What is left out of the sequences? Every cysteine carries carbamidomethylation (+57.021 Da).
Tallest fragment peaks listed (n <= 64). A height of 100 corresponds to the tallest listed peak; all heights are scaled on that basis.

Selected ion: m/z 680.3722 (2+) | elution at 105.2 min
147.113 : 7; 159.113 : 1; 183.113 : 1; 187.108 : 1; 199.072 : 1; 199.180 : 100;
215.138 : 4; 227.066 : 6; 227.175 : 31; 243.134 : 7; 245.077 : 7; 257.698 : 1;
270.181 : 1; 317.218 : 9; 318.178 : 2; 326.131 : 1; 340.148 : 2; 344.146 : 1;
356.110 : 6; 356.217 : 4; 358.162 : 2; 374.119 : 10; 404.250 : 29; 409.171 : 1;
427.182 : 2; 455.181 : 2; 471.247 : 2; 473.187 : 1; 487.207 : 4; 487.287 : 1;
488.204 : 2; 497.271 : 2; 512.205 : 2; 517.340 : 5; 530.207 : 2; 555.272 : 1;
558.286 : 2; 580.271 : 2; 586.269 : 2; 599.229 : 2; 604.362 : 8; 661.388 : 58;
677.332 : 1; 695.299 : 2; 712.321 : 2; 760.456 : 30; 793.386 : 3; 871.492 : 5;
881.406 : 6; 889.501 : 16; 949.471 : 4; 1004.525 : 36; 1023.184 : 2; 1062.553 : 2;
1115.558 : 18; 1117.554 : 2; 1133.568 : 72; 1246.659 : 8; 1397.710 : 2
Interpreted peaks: 147.113 [y1], 199.180 [a2], 215.138 [int(IE-CO)], 227.066 [int(ED-H2O)], 227.175 [b2], 243.134 [int(IE)], 245.077 [int(ED)], 317.218 [y3], 340.148 [int(IED-H2O)], 344.146 [int(DEV)], 356.110 [int(EDE-H2O)], 356.217 [b3], 358.162 [int(IED)], 374.119 [int(EDE)], 404.250 [y4], 471.247 [b4], 473.187 [int(EDEV)], 487.207 [int(IEDE)], 517.340 [y5], 558.286 [y11-H2O 2+], 604.362 [y6], 661.388 [y7], 760.456 [y8], 871.492 [y9-H2O], 889.501 [y9], 1004.525 [y10], 1115.558 [y11-H2O], 1133.568 [y11], 1246.659 [y12]
Candidate: LIEDEVGSISGLK
Assignment confidence: 0.99
Other contenders: none found
Molecular formula: C59H102N14O22
Matched intensity: 90%
Bonds covered: 11 of 12
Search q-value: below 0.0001
Observed mass: 1358.730 Da

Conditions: Conditions of this sample: organism: Bdellovibrio bacteriovorus; material: cells; extract: whole cell extract; method: Q Exactive, HCD, 120 min gradient. Enzyme: trypsin. The data were collected using HCD fragmentation.